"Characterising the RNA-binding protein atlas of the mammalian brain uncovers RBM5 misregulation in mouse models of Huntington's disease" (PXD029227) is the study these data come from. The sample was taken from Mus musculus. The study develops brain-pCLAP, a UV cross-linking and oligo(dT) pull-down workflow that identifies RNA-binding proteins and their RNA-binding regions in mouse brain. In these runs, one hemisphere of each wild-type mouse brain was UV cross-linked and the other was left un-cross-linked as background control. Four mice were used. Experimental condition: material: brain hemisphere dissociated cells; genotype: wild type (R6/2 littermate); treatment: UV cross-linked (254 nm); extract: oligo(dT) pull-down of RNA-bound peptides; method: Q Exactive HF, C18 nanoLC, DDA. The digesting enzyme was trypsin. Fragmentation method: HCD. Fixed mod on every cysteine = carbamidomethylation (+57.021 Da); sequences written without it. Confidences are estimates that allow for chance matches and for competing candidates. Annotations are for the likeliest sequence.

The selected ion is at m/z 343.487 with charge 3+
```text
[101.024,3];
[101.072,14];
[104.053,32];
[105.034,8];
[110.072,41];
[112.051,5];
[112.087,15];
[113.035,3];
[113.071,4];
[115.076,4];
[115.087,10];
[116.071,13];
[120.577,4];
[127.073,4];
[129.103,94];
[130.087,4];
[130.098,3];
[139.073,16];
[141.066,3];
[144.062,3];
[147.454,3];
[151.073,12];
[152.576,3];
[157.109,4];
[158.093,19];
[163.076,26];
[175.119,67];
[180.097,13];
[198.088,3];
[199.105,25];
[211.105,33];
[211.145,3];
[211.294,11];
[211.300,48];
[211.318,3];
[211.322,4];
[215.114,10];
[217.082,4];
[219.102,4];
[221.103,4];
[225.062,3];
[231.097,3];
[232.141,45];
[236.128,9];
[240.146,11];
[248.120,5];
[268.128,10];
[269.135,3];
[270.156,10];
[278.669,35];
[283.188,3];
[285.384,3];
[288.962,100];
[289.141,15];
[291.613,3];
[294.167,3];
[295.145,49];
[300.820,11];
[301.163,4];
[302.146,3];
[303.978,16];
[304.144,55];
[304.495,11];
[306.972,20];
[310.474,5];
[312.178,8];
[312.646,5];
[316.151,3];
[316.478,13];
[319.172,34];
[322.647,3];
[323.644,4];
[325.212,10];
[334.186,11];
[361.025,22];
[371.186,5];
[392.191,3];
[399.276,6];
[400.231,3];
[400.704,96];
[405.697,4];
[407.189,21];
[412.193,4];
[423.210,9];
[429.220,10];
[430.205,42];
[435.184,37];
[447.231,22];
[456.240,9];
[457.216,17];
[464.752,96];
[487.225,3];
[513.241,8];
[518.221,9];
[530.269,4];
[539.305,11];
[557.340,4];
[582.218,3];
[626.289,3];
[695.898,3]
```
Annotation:
- 175.12: y1
- 232.14: y2
- 319.17: y3
- 447.23: y4
- 304.14: b2
- 152.58: b2(2+)
- 435.18: b3
- 582.22: b4
- 291.61: b4(2+)
- 157.11: y1-H2O
- 158.09: y1-NH3
- 215.11: y2-NH3
- 301.16: y3-H2O
- 302.15: y3-NH3
- 429.22: y4-H2O
- 430.21: y4-NH3
- 530.27: y5-CH4SO
- 240.15: b2-CH4SO
- 144.06: b2-NH3(2+)
- 371.19: b3-CH4SO
- 518.22: b4-CH4SO
- 407.19: a3
- 101.07: imm. Q
- 104.05: imm. M
- 112.09: imm. R-NH3
Putative peptide: RM(ox)MM(ox)QSGR
Match probability: 90%
Intensity explained: 30% | Measured neutral mass: 1027.439 Da | Order not fixed by the main ion series: R1-M2